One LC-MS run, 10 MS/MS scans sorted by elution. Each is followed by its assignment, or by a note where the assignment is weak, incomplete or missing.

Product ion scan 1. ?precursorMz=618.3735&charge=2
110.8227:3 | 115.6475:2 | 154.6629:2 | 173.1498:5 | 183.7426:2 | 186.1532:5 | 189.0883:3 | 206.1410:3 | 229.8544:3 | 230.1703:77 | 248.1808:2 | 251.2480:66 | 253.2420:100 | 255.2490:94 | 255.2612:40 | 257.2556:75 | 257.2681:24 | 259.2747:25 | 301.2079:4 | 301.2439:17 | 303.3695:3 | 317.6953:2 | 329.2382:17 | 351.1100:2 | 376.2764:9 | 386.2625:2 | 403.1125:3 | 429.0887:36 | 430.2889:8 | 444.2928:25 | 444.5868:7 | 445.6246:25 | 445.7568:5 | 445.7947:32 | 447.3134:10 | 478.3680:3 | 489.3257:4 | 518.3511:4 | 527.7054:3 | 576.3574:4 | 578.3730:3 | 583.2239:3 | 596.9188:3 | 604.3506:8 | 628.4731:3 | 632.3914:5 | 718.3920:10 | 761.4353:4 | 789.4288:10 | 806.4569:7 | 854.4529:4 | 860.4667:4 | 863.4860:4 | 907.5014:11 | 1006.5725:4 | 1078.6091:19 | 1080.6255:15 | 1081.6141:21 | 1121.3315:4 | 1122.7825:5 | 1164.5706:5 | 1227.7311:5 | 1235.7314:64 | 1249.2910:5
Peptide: [TMT6plex]-VTSSNAAK[TMT6plex] [0.80]; or other [0.20]
Ion assignments:
| m/z | ion |
|---|---|
| 376.2764 | y1 |
| 447.3134 | y2 |
| 518.3511 | y3 |
| 632.3914 | y4 |
| 806.4569 | y6 |
| 907.5014 | y7 |
| 329.2382 | b1 |
| 430.2889 | b2 |
| 604.3506 | b4 |
| 718.3920 | b5 |
| 789.4288 | b6 |
| 860.4667 | b7 |
| 301.2439 | a1 |
| 489.3257 | a3 |
| 576.3574 | a4 |
| 761.4353 | a6 |
| 1235.7314 | prec |
| 230.1703 | tag ion |

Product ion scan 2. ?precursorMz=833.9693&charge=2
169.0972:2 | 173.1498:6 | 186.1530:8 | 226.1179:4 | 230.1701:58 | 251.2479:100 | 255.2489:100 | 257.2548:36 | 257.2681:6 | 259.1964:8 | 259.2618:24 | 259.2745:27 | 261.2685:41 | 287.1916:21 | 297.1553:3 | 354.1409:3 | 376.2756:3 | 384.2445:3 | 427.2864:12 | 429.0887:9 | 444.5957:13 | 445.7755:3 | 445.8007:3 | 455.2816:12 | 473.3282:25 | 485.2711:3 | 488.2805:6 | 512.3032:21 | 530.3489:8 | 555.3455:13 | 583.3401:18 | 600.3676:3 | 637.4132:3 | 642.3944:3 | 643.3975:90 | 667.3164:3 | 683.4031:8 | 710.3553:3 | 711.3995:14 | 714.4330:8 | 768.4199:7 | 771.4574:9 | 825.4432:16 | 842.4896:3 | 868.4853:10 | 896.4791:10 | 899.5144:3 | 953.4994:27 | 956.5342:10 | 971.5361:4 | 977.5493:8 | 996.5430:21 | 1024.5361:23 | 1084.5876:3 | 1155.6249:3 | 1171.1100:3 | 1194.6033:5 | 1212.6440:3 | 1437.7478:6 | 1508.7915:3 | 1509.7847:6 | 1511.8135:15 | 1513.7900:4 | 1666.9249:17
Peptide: [TMT6plex]-GPAGAQGGAGAP[Oxidation]GPK[TMT6plex] [0.90]
PTMs: a TMT 6/10/11-plex tag on the N-terminus, oxidation on P12 and a TMT 6/10/11-plex tag on K15 | Backbone bonds with an ion: 14 of 14 | Protein's organism: Cyprinodon variegatus
Ion assignments:
| m/z | ion |
|---|---|
| 376.2756 | y1 |
| 473.3282 | y2 |
| 530.3489 | y3 |
| 643.3975 | y4 |
| 714.4330 | y5 |
| 771.4574 | y6 |
| 842.4896 | y7 |
| 899.5144 | y8 |
| 956.5342 | y9 |
| 1084.5876 | y10 |
| 1155.6249 | y11 |
| 1212.6440 | y12 |
| 287.1916 | b1 |
| 384.2445 | b2 |
| 455.2816 | b3 |
| 512.3032 | b4 |
| 583.3401 | b5 |
| 711.3995 | b6 |
| 768.4199 | b7 |
| 825.4432 | b8 |
| 896.4791 | b9 |
| 953.4994 | b10 |
| 1024.5361 | b11 |
| 1194.6033 | b13 |
| 259.1964 | a1 |
| 427.2864 | a3 |
| 555.3455 | a5 |
| 683.4031 | a6 |
| 868.4853 | a9 |
| 996.5430 | a11 |
| 1666.9249 | prec |
| 226.1179 | int PAG |
| 297.1553 | int PAGA |
| 230.1701 | tag ion |

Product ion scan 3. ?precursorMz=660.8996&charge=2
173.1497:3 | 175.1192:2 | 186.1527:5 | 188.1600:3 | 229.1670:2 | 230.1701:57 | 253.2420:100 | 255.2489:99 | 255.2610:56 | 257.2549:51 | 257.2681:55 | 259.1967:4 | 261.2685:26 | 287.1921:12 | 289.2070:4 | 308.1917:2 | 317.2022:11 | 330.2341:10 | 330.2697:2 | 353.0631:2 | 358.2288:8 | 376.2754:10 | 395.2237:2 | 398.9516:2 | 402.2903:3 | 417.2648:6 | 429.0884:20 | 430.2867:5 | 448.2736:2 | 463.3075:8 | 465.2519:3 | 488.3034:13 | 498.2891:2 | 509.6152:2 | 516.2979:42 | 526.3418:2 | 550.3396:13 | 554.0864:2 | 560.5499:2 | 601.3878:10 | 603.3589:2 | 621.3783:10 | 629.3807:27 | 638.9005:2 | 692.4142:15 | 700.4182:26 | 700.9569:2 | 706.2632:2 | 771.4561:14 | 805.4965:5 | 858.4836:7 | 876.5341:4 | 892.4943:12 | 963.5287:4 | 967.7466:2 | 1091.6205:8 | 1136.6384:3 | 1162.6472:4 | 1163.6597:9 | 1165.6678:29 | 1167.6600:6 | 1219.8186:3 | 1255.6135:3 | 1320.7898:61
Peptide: [TMT6plex]-GASAIAASSK[TMT6plex] [0.99]
PTMs: a TMT 6/10/11-plex tag on the N-terminus and a TMT 6/10/11-plex tag on K10 | Backbone bonds with an ion: 9 of 9 | Protein's organism: Cyprinodon variegatus
Ion assignments:
| m/z | ion |
|---|---|
| 376.2754 | y1 |
| 463.3075 | y2 |
| 550.3396 | y3 |
| 621.3783 | y4 |
| 692.4142 | y5 |
| 805.4965 | y6 |
| 876.5341 | y7 |
| 287.1921 | b1 |
| 358.2288 | b2 |
| 516.2979 | b4 |
| 629.3807 | b5 |
| 700.4182 | b6 |
| 771.4561 | b7 |
| 858.4836 | b8 |
| 498.2891 | b4-H2O |
| 259.1967 | a1 |
| 330.2341 | a2 |
| 417.2648 | a3 |
| 488.3034 | a4 |
| 601.3878 | a5 |
| 1320.7898 | prec |
| 230.1701 | tag ion |

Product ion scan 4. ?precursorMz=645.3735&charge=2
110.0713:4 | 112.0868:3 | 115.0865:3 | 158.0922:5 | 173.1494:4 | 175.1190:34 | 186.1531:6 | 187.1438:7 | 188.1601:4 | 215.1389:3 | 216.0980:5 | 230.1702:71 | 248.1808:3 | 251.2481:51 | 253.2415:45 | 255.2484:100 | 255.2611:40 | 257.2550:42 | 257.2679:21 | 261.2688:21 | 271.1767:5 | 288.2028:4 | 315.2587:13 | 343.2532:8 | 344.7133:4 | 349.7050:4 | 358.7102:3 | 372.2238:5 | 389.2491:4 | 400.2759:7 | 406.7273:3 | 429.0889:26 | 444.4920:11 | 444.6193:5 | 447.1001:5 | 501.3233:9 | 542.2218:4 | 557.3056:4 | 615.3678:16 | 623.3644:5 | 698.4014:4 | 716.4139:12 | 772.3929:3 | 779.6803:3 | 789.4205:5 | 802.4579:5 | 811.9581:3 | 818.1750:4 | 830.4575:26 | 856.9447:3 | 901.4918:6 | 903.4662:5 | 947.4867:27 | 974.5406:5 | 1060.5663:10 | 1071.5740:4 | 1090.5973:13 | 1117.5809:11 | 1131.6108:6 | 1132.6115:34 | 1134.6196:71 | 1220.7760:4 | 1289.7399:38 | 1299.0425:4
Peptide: [TMT6plex]-IGTNTNATIR [0.99]
PTMs: a TMT 6/10/11-plex tag on the N-terminus | Backbone bonds with an ion: 9 of 9
Ion assignments:
| m/z | ion |
|---|---|
| 175.1190 | y1 |
| 288.2028 | y2 |
| 389.2491 | y3 |
| 789.4205 | y7 |
| 947.4867 | y9 |
| 343.2532 | b1 |
| 400.2759 | b2 |
| 501.3233 | b3 |
| 615.3678 | b4 |
| 716.4139 | b5 |
| 830.4575 | b6 |
| 901.4918 | b7 |
| 158.0922 | y1-NH3 |
| 271.1767 | y2-NH3 |
| 372.2238 | y3-NH3 |
| 557.3056 | y5-NH3 |
| 772.3929 | y7-NH3 |
| 698.4014 | b5-H2O |
| 315.2587 | a1 |
| 802.4579 | a6 |
| 1289.7399 | prec |
| 112.0868 | immonium R-NH3 |
| 230.1702 | tag ion |

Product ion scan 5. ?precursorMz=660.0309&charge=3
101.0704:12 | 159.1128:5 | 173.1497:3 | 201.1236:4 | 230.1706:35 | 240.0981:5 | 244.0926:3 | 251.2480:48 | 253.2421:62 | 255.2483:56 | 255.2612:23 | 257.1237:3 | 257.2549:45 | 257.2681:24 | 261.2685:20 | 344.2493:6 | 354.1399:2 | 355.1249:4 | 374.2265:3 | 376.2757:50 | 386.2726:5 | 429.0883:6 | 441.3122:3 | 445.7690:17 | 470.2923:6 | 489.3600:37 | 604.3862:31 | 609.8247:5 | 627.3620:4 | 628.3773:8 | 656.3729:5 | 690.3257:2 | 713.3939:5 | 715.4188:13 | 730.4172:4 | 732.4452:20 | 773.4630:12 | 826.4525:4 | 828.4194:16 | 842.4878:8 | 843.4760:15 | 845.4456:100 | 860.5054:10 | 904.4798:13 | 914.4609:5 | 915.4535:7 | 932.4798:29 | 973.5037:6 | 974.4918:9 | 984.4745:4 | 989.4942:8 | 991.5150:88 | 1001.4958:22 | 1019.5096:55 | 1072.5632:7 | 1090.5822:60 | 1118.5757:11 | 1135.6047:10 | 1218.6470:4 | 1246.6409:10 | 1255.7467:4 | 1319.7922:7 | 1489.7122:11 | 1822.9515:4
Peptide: [TMT6plex]-RTWGDSSVQQDIK[TMT6plex] [0.99]
PTMs: a TMT 6/10/11-plex tag on the N-terminus and a TMT 6/10/11-plex tag on K13 | Backbone bonds with an ion: 10 of 12 | Protein's organism: Cyprinodon variegatus
Ion assignments:
| m/z | ion |
|---|---|
| 376.2757 | y1 |
| 489.3600 | y2 |
| 604.3862 | y3 |
| 732.4452 | y4 |
| 860.5054 | y5 |
| 386.2726 | b1 |
| 730.4172 | b4 |
| 845.4456 | b5 |
| 932.4798 | b6 |
| 1019.5096 | b7 |
| 1118.5757 | b8 |
| 1246.6409 | b9 |
| 1489.7122 | b11 |
| 715.4188 | y4-NH3 |
| 842.4878 | y5-H2O |
| 843.4760 | y5-NH3 |
| 470.2923 | b2-NH3 |
| 656.3729 | b3-NH3 |
| 713.3939 | b4-NH3 |
| 828.4194 | b5-NH3 |
| 914.4609 | b6-H2O |
| 915.4535 | b6-NH3 |
| 1001.4958 | b7-H2O |
| 904.4798 | a6 |
| 991.5150 | a7 |
| 1090.5822 | a8 |
| 1218.6470 | a9 |
| 244.0926 | int QD |
| 257.1237 | int QQ |
| 101.0704 | immonium Q |
| 230.1706 | tag ion |

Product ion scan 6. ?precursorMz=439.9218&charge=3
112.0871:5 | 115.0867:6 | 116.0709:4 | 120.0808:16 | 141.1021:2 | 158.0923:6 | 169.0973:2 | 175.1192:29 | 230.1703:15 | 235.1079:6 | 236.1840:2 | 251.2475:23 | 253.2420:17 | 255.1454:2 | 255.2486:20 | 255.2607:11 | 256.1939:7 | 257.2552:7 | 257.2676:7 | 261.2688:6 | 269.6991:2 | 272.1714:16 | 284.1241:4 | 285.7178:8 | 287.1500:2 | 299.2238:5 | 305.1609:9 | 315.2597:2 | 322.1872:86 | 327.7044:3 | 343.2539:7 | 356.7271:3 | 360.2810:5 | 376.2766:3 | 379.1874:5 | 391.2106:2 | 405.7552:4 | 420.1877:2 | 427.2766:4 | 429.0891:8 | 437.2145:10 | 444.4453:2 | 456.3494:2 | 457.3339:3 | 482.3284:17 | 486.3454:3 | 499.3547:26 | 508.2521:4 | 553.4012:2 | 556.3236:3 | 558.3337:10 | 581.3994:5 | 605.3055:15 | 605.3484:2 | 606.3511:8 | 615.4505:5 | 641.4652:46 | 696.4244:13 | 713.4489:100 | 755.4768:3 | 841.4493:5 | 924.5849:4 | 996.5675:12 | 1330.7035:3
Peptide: [TMT6plex]-LRVDPAN[Deamidated]FR [0.99]
PTMs: a TMT 6/10/11-plex tag on the N-terminus and deamidation on N7 | Backbone bonds with an ion: 7 of 8 | Protein's organism: Cyprinodon variegatus
Ion assignments:
| m/z | ion |
|---|---|
| 175.1192 | y1 |
| 322.1872 | y2 |
| 437.2145 | y3 |
| 508.2521 | y4 |
| 605.3055 | y5 |
| 343.2539 | b1 |
| 499.3547 | b2 |
| 713.4489 | b4 |
| 405.7552 | b5++ |
| 996.5675 | b7 |
| 158.0923 | y1-NH3 |
| 305.1609 | y2-NH3 |
| 420.1877 | y3-NH3 |
| 482.3284 | b2-NH3 |
| 581.3994 | b3-NH3 |
| 696.4244 | b4-NH3 |
| 315.2597 | a1 |
| 141.1021 | int PA-CO |
| 169.0973 | int PA |
| 284.1241 | int DPA |
| 112.0871 | immonium R-NH3 |
| 120.0808 | immonium F |
| 230.1703 | tag ion |

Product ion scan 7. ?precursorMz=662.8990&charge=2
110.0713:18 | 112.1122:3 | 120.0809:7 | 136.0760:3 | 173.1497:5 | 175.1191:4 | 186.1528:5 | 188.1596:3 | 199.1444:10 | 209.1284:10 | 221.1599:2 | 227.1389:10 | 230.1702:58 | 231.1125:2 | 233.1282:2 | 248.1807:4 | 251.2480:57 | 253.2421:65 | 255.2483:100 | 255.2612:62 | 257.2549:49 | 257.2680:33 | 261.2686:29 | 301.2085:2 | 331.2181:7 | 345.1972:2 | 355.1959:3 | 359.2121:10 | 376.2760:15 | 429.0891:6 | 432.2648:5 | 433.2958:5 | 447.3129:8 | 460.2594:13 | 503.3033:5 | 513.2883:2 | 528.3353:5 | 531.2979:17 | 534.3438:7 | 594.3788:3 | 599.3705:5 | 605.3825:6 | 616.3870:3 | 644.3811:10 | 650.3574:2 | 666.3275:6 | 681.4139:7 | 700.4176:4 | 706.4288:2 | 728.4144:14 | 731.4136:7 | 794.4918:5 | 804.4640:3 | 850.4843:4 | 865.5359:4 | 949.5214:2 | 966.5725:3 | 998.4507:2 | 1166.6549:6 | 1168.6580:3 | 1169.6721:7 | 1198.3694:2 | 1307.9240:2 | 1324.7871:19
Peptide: [TMT6plex]-ETAISFAK[TMT6plex] [0.99]
PTMs: a TMT 6/10/11-plex tag on the N-terminus and a TMT 6/10/11-plex tag on K8 | Backbone bonds with an ion: 7 of 7 | Protein's organism: Cyprinodon variegatus
Ion assignments:
| m/z | ion |
|---|---|
| 376.2760 | y1 |
| 447.3129 | y2 |
| 594.3788 | y3 |
| 681.4139 | y4 |
| 794.4918 | y5 |
| 865.5359 | y6 |
| 966.5725 | y7 |
| 359.2121 | b1 |
| 460.2594 | b2 |
| 531.2979 | b3 |
| 644.3811 | b4 |
| 731.4136 | b5 |
| 949.5214 | b7 |
| 513.2883 | b3-H2O |
| 331.2181 | a1 |
| 432.2648 | a2 |
| 503.3033 | a3 |
| 616.3870 | a4 |
| 1324.7871 | prec |
| 120.0809 | immonium F |
| 230.1702 | tag ion |

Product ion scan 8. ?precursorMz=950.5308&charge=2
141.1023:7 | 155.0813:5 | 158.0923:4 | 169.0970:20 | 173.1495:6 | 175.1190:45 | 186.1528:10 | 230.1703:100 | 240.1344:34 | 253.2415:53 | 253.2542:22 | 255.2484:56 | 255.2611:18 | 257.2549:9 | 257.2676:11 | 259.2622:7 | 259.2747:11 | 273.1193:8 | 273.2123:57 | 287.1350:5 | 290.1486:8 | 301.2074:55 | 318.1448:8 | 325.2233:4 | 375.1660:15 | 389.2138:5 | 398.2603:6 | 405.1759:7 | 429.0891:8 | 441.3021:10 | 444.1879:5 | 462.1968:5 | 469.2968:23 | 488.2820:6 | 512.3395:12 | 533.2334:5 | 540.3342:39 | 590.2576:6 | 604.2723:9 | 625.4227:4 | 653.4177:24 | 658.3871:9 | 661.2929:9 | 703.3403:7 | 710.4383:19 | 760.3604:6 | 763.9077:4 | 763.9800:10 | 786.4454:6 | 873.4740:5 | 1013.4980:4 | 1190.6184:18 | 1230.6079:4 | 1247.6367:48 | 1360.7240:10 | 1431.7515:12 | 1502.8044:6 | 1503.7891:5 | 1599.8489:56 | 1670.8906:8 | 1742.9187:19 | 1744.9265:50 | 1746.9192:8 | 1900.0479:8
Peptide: not identified

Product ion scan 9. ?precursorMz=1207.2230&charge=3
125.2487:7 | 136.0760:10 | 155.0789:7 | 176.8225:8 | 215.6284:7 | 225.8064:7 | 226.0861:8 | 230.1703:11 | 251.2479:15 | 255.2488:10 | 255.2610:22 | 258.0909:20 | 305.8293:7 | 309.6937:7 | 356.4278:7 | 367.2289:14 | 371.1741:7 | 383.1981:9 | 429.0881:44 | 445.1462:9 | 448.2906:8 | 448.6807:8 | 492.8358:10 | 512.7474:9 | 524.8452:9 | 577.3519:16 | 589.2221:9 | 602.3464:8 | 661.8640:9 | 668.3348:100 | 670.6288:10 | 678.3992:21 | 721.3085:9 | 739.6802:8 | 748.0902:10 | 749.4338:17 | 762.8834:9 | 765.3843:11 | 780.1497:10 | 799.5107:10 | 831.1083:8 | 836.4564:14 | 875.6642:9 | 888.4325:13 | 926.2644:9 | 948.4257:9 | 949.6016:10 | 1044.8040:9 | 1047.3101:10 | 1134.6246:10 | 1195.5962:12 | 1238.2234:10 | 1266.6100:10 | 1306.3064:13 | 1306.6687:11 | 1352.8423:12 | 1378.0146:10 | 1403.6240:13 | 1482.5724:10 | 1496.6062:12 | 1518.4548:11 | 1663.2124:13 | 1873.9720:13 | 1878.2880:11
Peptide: [TMT6plex]-HWDPVC[Carbamidomethyl]AYN[Deamidated]GMTYASPC[Carbamidomethyl]LAGC[Carbamidomethyl]QTATGSGK[TMT6plex] [0.80]; or [TMT6plex]-HWDPVC[Carbamidomethyl]AYNGMTYASPC[Carbamidomethyl]LAGC[Carbamidomethyl]QTATGSGK[TMT6plex] selected as M+1 [0.10]
Protein's organism: Cyprinodon variegatus
Ion assignments, taking the likeliest candidate:
| m/z | ion |
|---|---|
| 577.3519 | y4 |
| 678.3992 | y5 |
| 749.4338 | y6 |
| 1195.5962 | y10 |
| 367.2289 | b1 |
| 668.3348 | b3 |
| 765.3843 | b4 |
| 383.1981 | b4++ |
| 512.7474 | b6++ |
| 371.1741 | int PC[Carbamidomethyl]L |
| 136.0760 | immonium Y |
| 230.1703 | tag ion |

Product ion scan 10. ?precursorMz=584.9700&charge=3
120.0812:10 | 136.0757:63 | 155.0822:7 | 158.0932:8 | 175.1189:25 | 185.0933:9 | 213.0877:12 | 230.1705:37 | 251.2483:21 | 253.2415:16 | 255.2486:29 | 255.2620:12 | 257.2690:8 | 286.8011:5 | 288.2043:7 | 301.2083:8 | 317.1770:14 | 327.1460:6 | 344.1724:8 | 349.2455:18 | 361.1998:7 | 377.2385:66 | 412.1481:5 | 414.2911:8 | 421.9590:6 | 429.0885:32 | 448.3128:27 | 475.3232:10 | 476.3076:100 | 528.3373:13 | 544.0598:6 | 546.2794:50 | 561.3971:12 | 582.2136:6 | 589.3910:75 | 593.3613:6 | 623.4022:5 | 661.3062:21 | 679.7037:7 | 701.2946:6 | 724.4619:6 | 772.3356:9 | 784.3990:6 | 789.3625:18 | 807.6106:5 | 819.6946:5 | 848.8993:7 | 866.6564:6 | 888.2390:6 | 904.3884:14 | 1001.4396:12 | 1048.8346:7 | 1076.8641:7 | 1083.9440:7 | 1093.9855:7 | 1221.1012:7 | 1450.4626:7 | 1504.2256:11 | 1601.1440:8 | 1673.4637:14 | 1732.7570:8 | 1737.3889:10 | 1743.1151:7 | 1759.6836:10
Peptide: [TMT6plex]-FVLYPDQN[Deamidated]GQWR [0.99]
PTMs: a TMT 6/10/11-plex tag on the N-terminus and deamidation on N8 | Backbone bonds with an ion: 10 of 11
Ion assignments:
| m/z | ion |
|---|---|
| 175.1189 | y1 |
| 361.1998 | y2 |
| 546.2794 | y4 |
| 661.3062 | y5 |
| 789.3625 | y6 |
| 904.3884 | y7 |
| 1001.4396 | y8 |
| 377.2385 | b1 |
| 476.3076 | b2 |
| 589.3910 | b3 |
| 158.0932 | y1-NH3 |
| 344.1724 | y2-NH3 |
| 772.3356 | y6-NH3 |
| 349.2455 | a1 |
| 448.3128 | a2 |
| 561.3971 | a3 |
| 185.0933 | int PD-CO |
| 213.0877 | int PD |
| 120.0812 | immonium F |
| 136.0757 | immonium Y |
| 230.1705 | tag ion |

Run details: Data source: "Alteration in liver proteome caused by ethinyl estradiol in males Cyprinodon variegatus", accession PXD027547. Biological source: Cyprinodon variegatus. Sample conditions: run type: fraction series; material: liver; sex: male; TMT mix: 5 ethinyl estradiol 100 ng/L pools and 5 solvent control (DMSO) pools; time: 7 days exposure. Cleaved with trypsin. Note that the instrument was LTQ Orbitrap Elite.